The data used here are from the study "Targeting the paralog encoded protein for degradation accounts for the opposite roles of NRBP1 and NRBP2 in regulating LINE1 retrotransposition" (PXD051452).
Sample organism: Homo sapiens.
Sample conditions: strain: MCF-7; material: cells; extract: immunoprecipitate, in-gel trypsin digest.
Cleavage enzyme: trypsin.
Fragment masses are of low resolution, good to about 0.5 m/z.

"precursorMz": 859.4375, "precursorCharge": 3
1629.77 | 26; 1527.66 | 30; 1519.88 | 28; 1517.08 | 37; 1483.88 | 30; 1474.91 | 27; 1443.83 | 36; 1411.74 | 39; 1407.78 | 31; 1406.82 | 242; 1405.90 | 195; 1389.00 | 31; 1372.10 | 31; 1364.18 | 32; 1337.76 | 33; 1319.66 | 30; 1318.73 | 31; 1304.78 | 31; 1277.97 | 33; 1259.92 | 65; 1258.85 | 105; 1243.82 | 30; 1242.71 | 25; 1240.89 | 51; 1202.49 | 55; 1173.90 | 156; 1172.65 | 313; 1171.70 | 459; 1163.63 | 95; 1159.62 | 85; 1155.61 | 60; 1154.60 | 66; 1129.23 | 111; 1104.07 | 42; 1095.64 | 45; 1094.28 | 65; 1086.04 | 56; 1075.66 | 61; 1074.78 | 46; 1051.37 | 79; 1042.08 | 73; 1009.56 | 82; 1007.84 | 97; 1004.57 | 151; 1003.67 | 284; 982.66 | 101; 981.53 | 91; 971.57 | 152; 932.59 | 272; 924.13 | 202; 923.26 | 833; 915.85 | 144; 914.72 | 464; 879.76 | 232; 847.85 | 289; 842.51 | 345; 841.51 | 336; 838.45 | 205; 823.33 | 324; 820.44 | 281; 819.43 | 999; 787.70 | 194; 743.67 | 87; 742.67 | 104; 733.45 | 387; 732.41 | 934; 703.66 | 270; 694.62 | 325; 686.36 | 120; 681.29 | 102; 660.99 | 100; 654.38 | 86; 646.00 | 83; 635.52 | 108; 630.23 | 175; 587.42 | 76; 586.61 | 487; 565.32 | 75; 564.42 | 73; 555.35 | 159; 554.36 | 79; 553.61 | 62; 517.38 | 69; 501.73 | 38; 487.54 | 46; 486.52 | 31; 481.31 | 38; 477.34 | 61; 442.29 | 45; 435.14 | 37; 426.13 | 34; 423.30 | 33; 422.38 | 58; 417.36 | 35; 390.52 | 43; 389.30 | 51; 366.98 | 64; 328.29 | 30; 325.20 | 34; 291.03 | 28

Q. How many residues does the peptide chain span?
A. 25 residues long.

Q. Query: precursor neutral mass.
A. 2575.291 Da, the result of (m/z minus 1.00728) times 3.

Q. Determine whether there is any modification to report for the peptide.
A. Yes, the peptide is modified: oxidation on M11.

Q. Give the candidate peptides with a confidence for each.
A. KSSVDLNQVSM(ox)LSPAALSPASSSQR
Match probability: 0.99

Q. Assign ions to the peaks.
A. 819.43 [y8+], 732.41 [y7+], 923.26 [b18++], 586.61 [y12++], 1171.70 [y12+], 733.45 [y7+ M+1], 694.62 [b13-H2O++], 823.33 [b16++], 1172.65 [y12+ M+1], 1003.67 [y10+], 820.44 [y8+ M+1], 932.59 [y9+], 703.66 [b13++], 879.76 [b17++], 1405.90 [b13+], 787.70 [b15++], 971.57 [b9+ or b19++], 1004.57 [y10+ M+1], 686.36 [y14++], 635.52 [y6+], 1258.85 [y13+], 564.42 [y5+], 517.38 [b5+], 1094.28 [b22++], 1259.92 [y13+ M+1], 477.34 [y4+], 1074.78 [y11+], 1318.73 [b12+], 486.52 [b9++], 1319.66 [b12+ M+1]